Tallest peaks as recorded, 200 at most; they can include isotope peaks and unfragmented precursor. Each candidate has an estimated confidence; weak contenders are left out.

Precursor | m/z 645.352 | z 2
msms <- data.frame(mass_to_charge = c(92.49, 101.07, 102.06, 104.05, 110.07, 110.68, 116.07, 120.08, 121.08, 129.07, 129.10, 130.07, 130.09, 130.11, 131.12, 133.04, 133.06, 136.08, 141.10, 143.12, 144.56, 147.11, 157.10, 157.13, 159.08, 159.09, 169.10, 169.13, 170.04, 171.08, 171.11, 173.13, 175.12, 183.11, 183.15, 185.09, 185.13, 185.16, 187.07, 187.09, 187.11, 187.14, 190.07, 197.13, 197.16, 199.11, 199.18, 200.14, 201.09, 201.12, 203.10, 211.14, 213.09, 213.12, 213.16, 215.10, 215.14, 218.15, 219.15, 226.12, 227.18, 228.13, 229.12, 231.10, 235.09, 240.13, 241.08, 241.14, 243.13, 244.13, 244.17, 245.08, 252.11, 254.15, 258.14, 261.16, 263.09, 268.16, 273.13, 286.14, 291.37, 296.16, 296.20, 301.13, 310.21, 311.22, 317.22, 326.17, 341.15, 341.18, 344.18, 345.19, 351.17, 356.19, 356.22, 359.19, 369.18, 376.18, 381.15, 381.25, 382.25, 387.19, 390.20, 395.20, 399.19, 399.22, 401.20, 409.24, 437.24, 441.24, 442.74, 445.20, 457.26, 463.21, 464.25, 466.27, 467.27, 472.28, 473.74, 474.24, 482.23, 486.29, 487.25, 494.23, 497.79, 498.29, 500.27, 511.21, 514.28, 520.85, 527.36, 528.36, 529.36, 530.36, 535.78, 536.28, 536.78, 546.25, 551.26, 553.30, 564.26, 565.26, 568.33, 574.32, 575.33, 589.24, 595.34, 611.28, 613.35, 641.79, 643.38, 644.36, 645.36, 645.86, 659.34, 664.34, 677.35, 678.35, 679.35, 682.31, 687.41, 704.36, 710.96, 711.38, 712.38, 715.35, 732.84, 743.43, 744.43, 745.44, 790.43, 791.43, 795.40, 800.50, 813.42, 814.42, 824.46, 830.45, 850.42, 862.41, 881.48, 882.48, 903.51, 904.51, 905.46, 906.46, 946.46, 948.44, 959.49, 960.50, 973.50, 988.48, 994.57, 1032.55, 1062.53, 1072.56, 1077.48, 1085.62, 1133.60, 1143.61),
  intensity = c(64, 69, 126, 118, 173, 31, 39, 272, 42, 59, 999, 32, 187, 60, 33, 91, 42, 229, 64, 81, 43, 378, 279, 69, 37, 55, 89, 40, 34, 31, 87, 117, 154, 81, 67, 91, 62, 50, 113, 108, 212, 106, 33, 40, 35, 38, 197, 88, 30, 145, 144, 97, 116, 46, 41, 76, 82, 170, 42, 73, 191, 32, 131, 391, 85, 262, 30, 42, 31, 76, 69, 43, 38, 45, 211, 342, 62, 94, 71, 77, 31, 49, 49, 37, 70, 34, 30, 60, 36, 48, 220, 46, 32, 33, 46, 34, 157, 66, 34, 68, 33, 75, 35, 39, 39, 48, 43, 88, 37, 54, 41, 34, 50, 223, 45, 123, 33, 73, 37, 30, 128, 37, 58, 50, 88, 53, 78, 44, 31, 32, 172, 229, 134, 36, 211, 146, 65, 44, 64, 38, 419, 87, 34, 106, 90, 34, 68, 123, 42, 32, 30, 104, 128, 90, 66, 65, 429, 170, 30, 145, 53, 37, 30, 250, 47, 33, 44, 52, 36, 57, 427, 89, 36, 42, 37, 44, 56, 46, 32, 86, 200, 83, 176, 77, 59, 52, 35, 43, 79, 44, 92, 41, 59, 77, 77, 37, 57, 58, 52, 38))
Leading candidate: GVTELLLTSDNK
Est. probability: 0.99
Modified residues: none
Formula: C55H96N14O21
Intensity explained: 35%
Bond coverage: 10 of 11
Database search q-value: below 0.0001
Species: Dicentrarchus labrax
Neutral mass: 1288.689 Da
Residues the ladder does not order: G1-V2
Ions assigned: imm. E = 102.06, a2 = 129.10, y1-NH3 = 130.09, a2 isotope = 130.11, y1 = 147.11, b2 = 157.10, b3-H2O = 240.13, b3-H2O isotope = 241.14, y2-NH3 = 244.13, b3 = 258.14, y2 = 261.16, int TEL-H2O = 326.17, int TEL = 344.18, int TEL isotope = 345.19, int ELL = 356.22, a4 = 359.19, b4-H2O = 369.18, y3 = 376.18, b4 = 387.19, y4-H2O = 445.20, int TELL = 457.26, y4 = 463.21, a5 = 472.28, b5 = 500.27, y5-H2O = 546.25, y5 = 564.26, y5 isotope = 565.26, b6-H2O = 595.34, b6 = 613.35, y6-H2O = 659.34, y6 = 677.35, y6 isotope = 678.35, y6 2nd isotope = 679.35, y7 = 790.43, y7 isotope = 791.43, y8 = 903.51, y8 isotope = 904.51, y9 = 1032.55, y10 = 1133.60

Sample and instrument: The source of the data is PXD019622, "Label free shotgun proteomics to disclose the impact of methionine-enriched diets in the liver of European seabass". Source species: Dicentrarchus labrax. The sample: material: liver; time: 85 days of feeding. The peptides come from proteins digested with trypsin. Instrument for these spectra: Q Exactive.